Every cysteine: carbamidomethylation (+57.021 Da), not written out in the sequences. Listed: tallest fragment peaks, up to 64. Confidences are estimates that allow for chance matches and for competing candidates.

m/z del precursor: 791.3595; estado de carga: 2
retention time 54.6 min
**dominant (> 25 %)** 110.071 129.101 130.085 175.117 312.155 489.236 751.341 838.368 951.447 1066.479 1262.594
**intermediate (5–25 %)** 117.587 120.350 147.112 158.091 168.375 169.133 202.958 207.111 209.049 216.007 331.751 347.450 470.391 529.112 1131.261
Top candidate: ATM[+15.9949]PVDISFDQADR
Estimated probability: 99%
Modifications: oxidation on M3
Elemental formula: C66H104N18O25S
Calculated mass: 1580.7141 Da
Precursor error: -6.1 ppm
Share of listed intensity explained: 56%
Bonds covered: 7 of 13
Protein: Putative Heavy metal efflux pump, CzcA family, Acriflavine resistance protein B (NITMOv2_2410, A0A0K2GCY9)
Protein positions: 560-573
Observed mass: 1580.704 Da
Residues whose order the peaks leave open: A1-M3, P4-V5, F9-D10, Q11-D13
Fragment annotation: 158.091 y_1-NH3+, 175.117 y_1+, 312.155 int. PVD, 489.236 y_4+, 751.341 y_6+, 838.368 y_7+, 951.447 y_8+, 1066.479 y_9+, 1262.594 y_11+

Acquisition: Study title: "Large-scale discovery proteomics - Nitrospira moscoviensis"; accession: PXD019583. Sample from Nitrospira moscoviensis. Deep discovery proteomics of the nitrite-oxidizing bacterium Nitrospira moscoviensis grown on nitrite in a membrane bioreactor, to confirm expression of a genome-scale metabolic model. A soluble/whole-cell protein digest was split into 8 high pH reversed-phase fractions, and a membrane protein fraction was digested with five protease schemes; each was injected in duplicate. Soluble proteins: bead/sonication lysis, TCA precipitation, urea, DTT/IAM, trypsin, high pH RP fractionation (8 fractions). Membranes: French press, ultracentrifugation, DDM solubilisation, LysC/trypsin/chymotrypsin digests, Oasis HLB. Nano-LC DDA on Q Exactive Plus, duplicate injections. Proteins were proteolysed with trypsin.